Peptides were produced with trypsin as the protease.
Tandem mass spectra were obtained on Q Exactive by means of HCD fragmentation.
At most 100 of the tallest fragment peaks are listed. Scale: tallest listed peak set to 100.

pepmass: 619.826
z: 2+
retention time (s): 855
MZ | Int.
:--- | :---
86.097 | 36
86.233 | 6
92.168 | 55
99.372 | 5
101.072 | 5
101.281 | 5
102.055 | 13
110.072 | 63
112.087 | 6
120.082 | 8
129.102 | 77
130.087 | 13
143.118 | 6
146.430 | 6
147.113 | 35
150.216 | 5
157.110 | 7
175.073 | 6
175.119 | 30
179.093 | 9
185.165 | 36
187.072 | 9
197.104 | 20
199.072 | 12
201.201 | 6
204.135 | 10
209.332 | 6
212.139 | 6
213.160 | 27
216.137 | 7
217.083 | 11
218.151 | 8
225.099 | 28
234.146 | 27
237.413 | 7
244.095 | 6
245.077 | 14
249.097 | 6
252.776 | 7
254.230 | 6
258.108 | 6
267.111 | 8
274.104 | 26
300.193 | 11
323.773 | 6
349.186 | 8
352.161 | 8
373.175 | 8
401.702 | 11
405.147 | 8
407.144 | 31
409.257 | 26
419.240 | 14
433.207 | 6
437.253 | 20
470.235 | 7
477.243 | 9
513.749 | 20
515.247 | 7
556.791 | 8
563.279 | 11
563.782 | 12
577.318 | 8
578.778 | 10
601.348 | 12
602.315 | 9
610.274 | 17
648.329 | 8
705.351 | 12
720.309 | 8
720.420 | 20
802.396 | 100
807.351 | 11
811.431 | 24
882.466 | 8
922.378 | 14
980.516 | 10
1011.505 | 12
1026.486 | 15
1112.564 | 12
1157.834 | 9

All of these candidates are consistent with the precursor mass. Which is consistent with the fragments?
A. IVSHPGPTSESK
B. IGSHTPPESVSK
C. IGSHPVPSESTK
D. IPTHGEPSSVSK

IVSHPGPTSESK, choice A. Matched b and y ions stand at 13 for A, 3 for B, 3 for C and 3 for D.

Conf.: secure, 99%
Fragment annotation:
y1 147.113
y2 234.146
y6 648.329
y7 705.351
y8 802.396
y8^2 401.702
y9^2 470.235
y10 1026.486
y10^2 513.749
y11^2 563.279
b2 213.160
b3 300.193
b4 437.253
y1-H2O 129.102
y1-NH3 130.087
y2-H2O 216.137
b4-H2O 419.240
a2 185.165
a4 409.257
imm. L/I 86.097
imm. E 102.055
imm. H 110.072
y11^2 13C 563.782